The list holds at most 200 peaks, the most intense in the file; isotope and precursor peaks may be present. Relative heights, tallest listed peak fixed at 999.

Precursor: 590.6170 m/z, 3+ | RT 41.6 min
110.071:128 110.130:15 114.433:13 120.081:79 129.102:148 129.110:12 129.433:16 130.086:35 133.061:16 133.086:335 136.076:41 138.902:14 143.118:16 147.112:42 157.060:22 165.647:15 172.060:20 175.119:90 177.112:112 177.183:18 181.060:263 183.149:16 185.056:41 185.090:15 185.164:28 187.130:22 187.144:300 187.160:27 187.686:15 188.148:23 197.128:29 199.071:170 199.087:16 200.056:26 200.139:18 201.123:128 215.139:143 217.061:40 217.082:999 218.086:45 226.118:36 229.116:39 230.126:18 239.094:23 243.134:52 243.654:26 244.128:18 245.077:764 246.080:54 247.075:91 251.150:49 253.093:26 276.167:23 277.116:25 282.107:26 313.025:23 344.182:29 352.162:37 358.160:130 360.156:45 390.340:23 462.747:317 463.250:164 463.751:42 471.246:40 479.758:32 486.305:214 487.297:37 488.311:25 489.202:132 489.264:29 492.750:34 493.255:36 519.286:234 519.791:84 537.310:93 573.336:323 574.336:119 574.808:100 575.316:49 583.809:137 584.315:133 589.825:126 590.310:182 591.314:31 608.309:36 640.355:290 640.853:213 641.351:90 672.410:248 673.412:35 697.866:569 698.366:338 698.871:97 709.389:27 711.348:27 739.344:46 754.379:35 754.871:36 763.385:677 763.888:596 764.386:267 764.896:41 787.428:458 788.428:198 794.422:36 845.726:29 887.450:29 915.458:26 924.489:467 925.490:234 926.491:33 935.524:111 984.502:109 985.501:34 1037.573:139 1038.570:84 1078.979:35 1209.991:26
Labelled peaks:
- 175.12: y1+ +R
- 276.17: y2+ +T
- 486.31: y4+ +PI
- 243.65: y4++
- 573.34: y5+ +S
- 672.41: y6+ +V
- 787.43: y7+ +D
- 924.49: y8+ +H
- 462.75: y8++
- 1037.57: y9+ +L
- 519.29: y9++
- 583.81: y10++ +E
- 640.36: y11++ +I
- 697.87: y12++ +D
- 763.39: y13++ +M
- 245.08: b2+ +DE
- 574.81: y10-H2O++
- 754.38: y13-H2O++
- 754.87: y13-NH3++
- 217.08: a2+
- 185.09: SP internal
- 187.14: IT-CO internal
- 197.13: IT-H2O internal
- 201.12: DI-CO internal
- 215.14: IT internal
- 229.12: DI internal
- 243.13: IE internal
- 247.08: MD internal
- 251.15: LH internal
- 253.09: HD internal
- 352.16: HDV internal
- 358.16: DIE internal
- 360.16: MDI internal
- 471.25: DIEL internal
- 489.20: EMDI internal
- 110.07: immonium H
- 188.15: IT-CO internal 13C
- 218.09: a2+ 13C
- 246.08: b2+ 13C
- 463.25: y8++ 13C
- 463.75: y8++ 13C2
- 519.79: y9++ 13C
- 574.34: y5+ 13C
- 584.32: y10++ 13C
- 640.85: y11++ 13C
- 641.35: y11++ 13C2
- 673.41: y6+ 13C
- 698.37: y12++ 13C
- 698.87: y12++ 13C2
- 763.89: y13++ 13C
- 764.39: y13++ 13C2
- 788.43: y7+ 13C
- 925.49: y8+ 13C
- 926.49: y8+ 13C2
- 1038.57: y9+ 13C
Possible sequences:
1. DEMDIELHDVSPITR [99%]
Modifications: none
Theoretical neutral mass: 1768.8302 Da
Precursor mass error: -0.6 ppm
Explained intensity: 77%
Backbone bonds with an ion: 12 of 14
Taxon: Homo sapiens
Order not shown by the fragments: D1-E2, P12-I13

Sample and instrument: Biological source: Homo sapiens. Enzyme used for proteolysis: trypsin. The experiment used HCD for fragmentation.